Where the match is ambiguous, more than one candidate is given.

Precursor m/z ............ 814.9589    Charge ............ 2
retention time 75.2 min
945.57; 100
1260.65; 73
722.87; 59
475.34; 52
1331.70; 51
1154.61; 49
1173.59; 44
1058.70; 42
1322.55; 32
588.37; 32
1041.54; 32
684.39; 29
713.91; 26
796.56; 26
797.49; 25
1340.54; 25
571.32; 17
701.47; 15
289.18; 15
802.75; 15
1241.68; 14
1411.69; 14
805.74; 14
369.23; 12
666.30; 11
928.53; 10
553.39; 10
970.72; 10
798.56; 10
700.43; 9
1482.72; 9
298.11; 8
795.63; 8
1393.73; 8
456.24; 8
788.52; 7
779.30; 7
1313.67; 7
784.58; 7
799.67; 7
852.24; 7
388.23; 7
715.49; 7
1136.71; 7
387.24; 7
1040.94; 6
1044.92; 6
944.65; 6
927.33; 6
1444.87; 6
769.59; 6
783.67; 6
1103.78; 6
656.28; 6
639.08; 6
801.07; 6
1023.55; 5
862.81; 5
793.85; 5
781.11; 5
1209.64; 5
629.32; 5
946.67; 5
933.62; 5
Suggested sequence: ALLASDIEDILSVAAK, 0.99
Modifications: none
Molecular formula: C72H125N17O25
Precursor mass error: -0.0 ppm
Bonds covered: 13 of 15
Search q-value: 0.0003
Neutral mass: 1627.903 Da
Residues the ladder does not order: A1-L2, E8-D9
Ion assignments: {"y3 +AAK": 289.18, "y4 +V": 388.23, "y5 +S": 475.34, "y6 +L": 588.37, "y7 +I": 701.47, "y9 +ED": 945.57, "y10 +I": 1058.70, "y11 +D": 1173.59, "y12 +S": 1260.65, "y13 +A": 1331.70, "y14 +L": 1444.87, "y14++": 722.87, "b3 +ALL": 298.11, "b4 +A": 369.23, "b5 +S": 456.24, "b6 +D": 571.32, "b7 +I": 684.39, "b10 +EDI": 1041.54, "b11 +L": 1154.61, "b12 +S": 1241.68, "b14 +VA": 1411.69, "b15 +A": 1482.72, "y13-H2O": 1313.67, "y14-H2O++": 713.91, "b6-H2O": 553.39, "b10-H2O": 1023.55, "b11-H2O": 1136.71, "b14-H2O": 1393.73, "a7": 656.28, "b7-H2O or y13++": 666.30, "b9 or y9-NH3": 928.53, "prec-H2O++": 805.74, "y9 M+1": 946.67}

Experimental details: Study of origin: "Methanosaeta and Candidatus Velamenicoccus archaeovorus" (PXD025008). Sample conditions: run type: fraction series; organism: Methanosaeta and Candidatus Velamenicoccus archaeovorus (enrichment culture); material: cells; medium: methanogenic medium with limonene as carbon source; fraction: gel slice 02. Digestion: trypsin. The measurements used LTQ Orbitrap Velos as the mass spectrometer and CID for fragmentation. Fragment masses are of low resolution, good to about 0.5 m/z.